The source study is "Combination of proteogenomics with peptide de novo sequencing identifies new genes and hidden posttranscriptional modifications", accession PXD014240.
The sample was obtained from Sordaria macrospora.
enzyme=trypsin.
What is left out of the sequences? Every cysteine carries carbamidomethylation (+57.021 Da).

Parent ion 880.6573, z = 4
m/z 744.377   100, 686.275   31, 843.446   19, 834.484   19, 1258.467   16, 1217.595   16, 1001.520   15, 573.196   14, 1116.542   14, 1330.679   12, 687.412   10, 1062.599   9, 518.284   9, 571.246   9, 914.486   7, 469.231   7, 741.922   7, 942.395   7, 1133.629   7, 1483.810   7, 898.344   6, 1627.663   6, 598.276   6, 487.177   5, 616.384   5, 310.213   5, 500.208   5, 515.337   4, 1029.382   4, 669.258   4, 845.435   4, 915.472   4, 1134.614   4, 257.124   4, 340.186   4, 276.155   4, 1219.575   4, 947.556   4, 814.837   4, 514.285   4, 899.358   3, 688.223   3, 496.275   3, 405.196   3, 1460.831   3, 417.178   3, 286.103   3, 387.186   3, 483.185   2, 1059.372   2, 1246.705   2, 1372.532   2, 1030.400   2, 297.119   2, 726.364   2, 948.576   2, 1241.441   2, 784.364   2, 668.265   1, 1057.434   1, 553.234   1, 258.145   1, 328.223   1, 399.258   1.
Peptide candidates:
1) AQGGADADPDMNDLANAFNSTILTDSAVPELEEK - almost certain
Modifications: none | Elemental formula: C147H231N39O59S | Calculated monoisotopic mass: 3518.5995 Da | Mass error: +0.2 ppm | Matched intensity: 71% | Bonds covered: 18 of 33 | Residues the ladder does not order: A1-G3, G4-D6, P9-D10, N12-D13, L14-A17, F18-I22, P29-E30, E33-K34
Fragment assignments: [(276.16, "y2"), (405.20, "y3"), (518.28, "y4"), (744.38, "y6"), (843.45, "y7"), (914.49, "y8"), (1001.52, "y9"), (1116.54, "y10"), (1217.60, "y11"), (1330.68, "y12"), (257.12, "b3"), (500.21, "b6"), (571.25, "b7"), (686.28, "b8"), (898.34, "b10"), (1029.38, "b11"), (1258.47, "b13"), (1627.66, "b17"), (258.15, "y2-18"), (387.19, "y3-18"), (726.36, "y6-18"), (297.12, "b4-17"), (483.19, "b6-17"), (553.23, "b7-18"), (668.27, "b8-18"), (669.26, "b8-17"), (1241.44, "b13-17"), (310.21, "internal-TIL-18"), (328.22, "internal-TIL"), (340.19, "internal-PEL"), (469.23, "internal-PELE"), (573.20, "internal-PDMND"), (598.28, "internal-PELEE")]